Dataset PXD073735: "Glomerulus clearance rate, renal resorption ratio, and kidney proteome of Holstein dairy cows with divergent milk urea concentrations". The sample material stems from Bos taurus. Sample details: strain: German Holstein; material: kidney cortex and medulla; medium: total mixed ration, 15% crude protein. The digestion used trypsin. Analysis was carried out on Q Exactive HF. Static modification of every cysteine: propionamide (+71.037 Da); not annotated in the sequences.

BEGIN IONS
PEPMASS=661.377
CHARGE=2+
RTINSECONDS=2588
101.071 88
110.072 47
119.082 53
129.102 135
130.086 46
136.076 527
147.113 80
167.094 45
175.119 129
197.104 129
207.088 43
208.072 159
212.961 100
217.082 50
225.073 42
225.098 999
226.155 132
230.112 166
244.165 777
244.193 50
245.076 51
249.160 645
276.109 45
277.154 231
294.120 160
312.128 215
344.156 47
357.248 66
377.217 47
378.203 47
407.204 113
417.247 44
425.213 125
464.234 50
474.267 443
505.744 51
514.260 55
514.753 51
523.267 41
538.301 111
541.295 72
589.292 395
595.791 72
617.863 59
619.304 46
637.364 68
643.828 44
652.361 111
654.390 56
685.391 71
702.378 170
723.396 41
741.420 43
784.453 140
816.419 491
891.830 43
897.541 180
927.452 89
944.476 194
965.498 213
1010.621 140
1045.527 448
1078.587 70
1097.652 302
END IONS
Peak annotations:
y1	147.11
y2	244.17
y3	357.25
y6	685.39
y7	784.45
y8	897.54
y9	1010.62
y10	1097.65
y11++	617.86
b2	225.10
b3	312.13
b4	425.21
b5	538.30
b6	637.36
b9	965.50
b10	1078.59
y1-H2O	129.10
y1-NH3	130.09
y2-H2O	226.16
b2-H2O	207.09
b3-H2O	294.12
b4-H2O	407.20
a2	197.10
precursor-H2O++	652.36
immonium Q	101.07
immonium H	110.07
Peptide: SHSLLVEQALPK
Probability correct: 0.99
Modified residues: none
Molecular formula: C59H100N16O18
Calculated mass: 1320.7402 Da
Bond coverage: 9 of 11
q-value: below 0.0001
Stretches of unproven order: E7-A9
Probable co-eluting peptide: LYTQNIDGLER (2+, m/z 661.34): y1 175.12, b2 277.15, b3 378.20, y3 417.25, y4 474.27, y5 589.29, y6 702.38, y7 816.42, y8 944.48, y9 1045.53